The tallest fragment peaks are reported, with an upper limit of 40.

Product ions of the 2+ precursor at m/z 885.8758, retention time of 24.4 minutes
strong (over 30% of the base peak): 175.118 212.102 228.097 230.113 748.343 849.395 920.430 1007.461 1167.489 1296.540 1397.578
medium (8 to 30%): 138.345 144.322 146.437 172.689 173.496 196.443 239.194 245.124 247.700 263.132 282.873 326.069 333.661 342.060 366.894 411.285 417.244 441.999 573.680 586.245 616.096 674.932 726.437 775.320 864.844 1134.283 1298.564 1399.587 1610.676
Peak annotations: 175.118 -> y1 +R | 417.244 -> y3 +IE | 748.343 -> y6 +SED | 849.395 -> y7 +T | 920.430 -> y8 +A | 1007.461 -> y9 +S | 1167.489 -> y10 +C[+57.0215] | 1296.540 -> y11 +E | 1397.578 -> y12 +T | 228.097 -> b3-H2O | 586.245 -> b6-H2O | 212.102 -> internal-TQ-H2O | 230.113 -> internal-TQ
Shortlist:
1. SGTQTEC[+57.0215]SATSEDIER (confidence 0.99)
Modified residues: carbamidomethylation on C7; Chemical formula: C67H111N21O33S; Monoisotopic mass: 1769.7374 Da; Bonds covered: 9 of 15; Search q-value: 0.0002; Source protein: Si:ch211-244b2.4 (si:ch211-244b2.4, A0A671VPP2); Organism: Sparus aurata; Observed mass: 1769.737 Da; Order not shown by the fragments: S1-Q4, S11-D13, I14-E15

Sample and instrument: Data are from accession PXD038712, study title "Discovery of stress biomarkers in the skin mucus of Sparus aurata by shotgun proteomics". Taxonomy: Sparus aurata. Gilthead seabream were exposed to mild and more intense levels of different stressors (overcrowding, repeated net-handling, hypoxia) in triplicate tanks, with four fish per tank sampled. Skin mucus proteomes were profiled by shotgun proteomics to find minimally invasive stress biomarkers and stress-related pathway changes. Recorded for this sample: material: skin mucus; treatment: hypoxia. Proteins were subjected to digestion with trypsin. The measurements were made on Q Exactive.